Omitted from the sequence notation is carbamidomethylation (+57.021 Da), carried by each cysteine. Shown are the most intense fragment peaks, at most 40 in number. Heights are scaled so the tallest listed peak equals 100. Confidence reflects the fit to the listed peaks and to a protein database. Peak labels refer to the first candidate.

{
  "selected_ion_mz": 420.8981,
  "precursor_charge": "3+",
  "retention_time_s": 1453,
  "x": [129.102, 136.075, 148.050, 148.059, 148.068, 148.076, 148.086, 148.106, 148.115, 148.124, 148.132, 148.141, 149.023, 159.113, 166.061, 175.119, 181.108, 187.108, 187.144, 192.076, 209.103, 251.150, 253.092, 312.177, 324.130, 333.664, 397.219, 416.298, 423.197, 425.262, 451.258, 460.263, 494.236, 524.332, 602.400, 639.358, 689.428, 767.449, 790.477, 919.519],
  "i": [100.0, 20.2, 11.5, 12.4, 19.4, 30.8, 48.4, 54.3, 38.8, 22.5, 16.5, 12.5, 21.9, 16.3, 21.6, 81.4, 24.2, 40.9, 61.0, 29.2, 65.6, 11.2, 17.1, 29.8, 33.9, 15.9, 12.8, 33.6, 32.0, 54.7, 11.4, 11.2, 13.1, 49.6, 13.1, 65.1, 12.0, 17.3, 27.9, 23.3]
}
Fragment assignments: {"175.12": "y1 +R", "312.18": "y2 +H", "425.26": "y3 +L", "524.33": "y4 +V", "639.36": "y5 +D", "767.45": "y6 +K", "397.22": "y10+++", "209.10": "b2 +AH", "324.13": "b3 +D", "423.20": "b4 +V", "494.24": "b5 +A", "181.11": "a2"}
First choice: AHDVAKDVLHR
Estimated probability: 99%
Mods: none; Calculated mass: 1259.6735 Da; Error: -0.8 ppm; Backbone bonds with an ion: 10 of 10

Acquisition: enzyme=trypsin. Acquisition was done on Orbitrap Fusion.